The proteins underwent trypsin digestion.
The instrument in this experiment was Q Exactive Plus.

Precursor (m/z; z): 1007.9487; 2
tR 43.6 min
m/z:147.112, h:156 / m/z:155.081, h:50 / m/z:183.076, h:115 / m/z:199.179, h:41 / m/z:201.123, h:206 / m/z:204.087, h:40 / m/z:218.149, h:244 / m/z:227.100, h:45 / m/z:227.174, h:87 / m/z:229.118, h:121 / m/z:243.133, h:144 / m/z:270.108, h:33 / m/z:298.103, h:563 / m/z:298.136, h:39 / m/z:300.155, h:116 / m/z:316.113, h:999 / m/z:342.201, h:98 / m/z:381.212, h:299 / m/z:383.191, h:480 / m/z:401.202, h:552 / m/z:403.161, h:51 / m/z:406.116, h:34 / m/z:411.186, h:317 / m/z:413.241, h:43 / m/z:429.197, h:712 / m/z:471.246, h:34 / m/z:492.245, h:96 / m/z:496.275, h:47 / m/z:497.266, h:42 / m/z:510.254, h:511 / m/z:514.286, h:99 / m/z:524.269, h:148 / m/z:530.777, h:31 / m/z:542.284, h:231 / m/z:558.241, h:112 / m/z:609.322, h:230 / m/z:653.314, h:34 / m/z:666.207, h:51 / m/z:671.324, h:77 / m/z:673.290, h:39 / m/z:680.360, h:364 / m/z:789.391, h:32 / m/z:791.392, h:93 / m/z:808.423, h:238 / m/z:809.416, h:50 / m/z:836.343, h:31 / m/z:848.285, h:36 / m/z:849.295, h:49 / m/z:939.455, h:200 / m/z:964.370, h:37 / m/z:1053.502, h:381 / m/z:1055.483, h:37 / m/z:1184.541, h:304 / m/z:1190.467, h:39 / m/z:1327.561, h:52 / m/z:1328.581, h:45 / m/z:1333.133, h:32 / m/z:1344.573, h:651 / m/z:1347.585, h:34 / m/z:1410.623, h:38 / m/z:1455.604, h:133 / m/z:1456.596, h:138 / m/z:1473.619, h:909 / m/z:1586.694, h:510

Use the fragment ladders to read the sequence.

For precursor m/z 1007.9487 and charge 2+: neutral mass 2013.883 Da.

y series, C-terminal residue first, counted from water plus a proton (19.018):
y1 147.112: +128.094 = K
y2 218.149: +71.037 = A
y3 381.212: +163.063 = Y
y4 510.254: +129.042 = E
y5 609.322: +99.068 = V
y6 680.360: +71.038 = A
y7 808.423: +128.063 = Q
y8 939.455: +131.032 = M
y9 1053.502: +114.047 = N
y10 1184.541: +131.039 = M
y11 1344.573: +160.032 = C(+57.02)
y12 1473.619: +129.046 = E
y13 1586.694: +113.075 = L/I
From the final y ion to the whole peptide (MH+): 428.20 = a stretch of undetermined residues

b series from the N-terminal end, starting value H+ (1.007):
b 316.113: +315.106 = a gap that may be E + W (this step gives no order)
b 429.197: +113.084 = L/I
b 542.284: +113.087 = L/I
b 671.324: +129.040 = E

The steps fix <315.106>LLEC[+57.0215]MNMQAVEYAK, where a mass stands for residues that they leave open. L stands for leucine or isoleucine, which have the same mass.

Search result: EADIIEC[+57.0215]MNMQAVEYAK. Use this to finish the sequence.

EAD accounts for the 315.106 gap (calc. 315.107).
The peptide's calculated mass is 2013.885 Da.

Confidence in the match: 99%
Matched peaks:
m/z 147.112: y1+
m/z 183.076: b2-H2O+
m/z 199.179: internal II-CO
m/z 201.123: y2-NH3+
m/z 218.149: y2+
m/z 227.174: internal II
m/z 229.118: internal DI
m/z 243.133: internal IE
m/z 298.103: b3-H2O+
m/z 300.155: internal ADI
m/z 316.113: b3+
m/z 342.201: internal DII
m/z 381.212: y3+
m/z 401.202: a4+
m/z 403.161: internal IEC[+57.0215]
m/z 411.186: b4-H2O+
m/z 413.241: internal ADII
m/z 429.197: b4+
m/z 471.246: internal DIIE
m/z 492.245: y4-H2O+
m/z 510.254: y4+
m/z 514.286: a5+
m/z 524.269: b5-H2O+
m/z 542.284: b5+
m/z 609.322: y5+
m/z 653.314: b6-H2O+
m/z 671.324: b6+
m/z 680.360: y6+
m/z 791.392: y7-NH3+
m/z 808.423: y7+
m/z 939.455: y8+
m/z 1053.502: y9+
m/z 1184.541: y10+
m/z 1344.573: y11+
m/z 1455.604: y12-H2O+
m/z 1456.596: y12-NH3+
m/z 1473.619: y12+
m/z 1586.694: y13+